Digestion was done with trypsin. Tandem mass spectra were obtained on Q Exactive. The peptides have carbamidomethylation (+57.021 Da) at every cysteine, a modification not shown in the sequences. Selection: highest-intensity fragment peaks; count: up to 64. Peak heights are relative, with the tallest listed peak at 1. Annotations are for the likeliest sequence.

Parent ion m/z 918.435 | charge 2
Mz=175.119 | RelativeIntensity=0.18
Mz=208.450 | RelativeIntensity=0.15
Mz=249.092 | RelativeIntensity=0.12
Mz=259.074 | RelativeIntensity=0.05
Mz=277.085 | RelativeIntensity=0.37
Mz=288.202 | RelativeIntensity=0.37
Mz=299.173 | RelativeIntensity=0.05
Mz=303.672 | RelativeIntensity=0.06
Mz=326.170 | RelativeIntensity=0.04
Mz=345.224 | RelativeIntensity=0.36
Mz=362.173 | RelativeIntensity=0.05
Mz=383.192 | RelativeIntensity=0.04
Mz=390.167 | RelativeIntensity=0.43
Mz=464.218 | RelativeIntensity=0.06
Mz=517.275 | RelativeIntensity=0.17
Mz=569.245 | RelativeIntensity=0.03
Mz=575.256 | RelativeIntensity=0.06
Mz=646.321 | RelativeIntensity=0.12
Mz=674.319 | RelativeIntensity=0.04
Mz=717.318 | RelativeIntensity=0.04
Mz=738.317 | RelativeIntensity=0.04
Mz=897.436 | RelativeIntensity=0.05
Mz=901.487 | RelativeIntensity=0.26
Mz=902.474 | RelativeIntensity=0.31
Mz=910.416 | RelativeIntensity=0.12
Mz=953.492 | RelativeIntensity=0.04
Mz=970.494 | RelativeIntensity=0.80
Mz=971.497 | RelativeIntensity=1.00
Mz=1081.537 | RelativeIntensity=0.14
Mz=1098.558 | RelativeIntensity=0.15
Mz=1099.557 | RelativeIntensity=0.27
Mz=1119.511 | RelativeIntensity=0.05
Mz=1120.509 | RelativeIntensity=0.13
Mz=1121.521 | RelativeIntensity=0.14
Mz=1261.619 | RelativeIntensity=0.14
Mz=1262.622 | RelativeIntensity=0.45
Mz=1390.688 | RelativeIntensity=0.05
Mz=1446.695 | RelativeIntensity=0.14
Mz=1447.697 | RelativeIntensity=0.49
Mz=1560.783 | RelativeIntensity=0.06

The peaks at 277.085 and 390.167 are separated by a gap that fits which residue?
The gap amounts to 113.082; the matching residue is leucine or isoleucine (L/I) at residue mass 113.084.

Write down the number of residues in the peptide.
16 residues.

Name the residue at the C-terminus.
Arginine, i.e. R.

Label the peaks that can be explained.
y1 +R (175.119), y2 +L (288.202), y3 +G (345.224), y5 +GD (517.275), y6 +E (646.321), y9 +PNL (970.494), y10 +Q (1098.558), y11 +Y (1261.619), y13 +GQ (1446.695), b2 +M(+15.99)E (277.085), b3 +I (390.167), b5 +GQ (575.256), b6 +Y (738.317), y10-NH3 (1081.537), b2-H2O (259.074), b3-CH4SO (326.170), b4-CH4SO (383.192), b6-CH4SO (674.319), a2 (249.092), a3 (362.173), internal-IGQ (299.173)

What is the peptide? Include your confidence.
- M(+15.99)EIGQYQPNLEGDGLR (confident, 99%)

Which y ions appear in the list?
y1, y2, y3, y5, y6, y9, y10, y11 and y13.

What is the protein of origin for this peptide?
6,7-dimethyl-8-ribityllumazine synthase (ribH, A0A1B4PPV7, Burkholderia cepacia), residues 1 to 16; number of other genes with the same peptide: 1.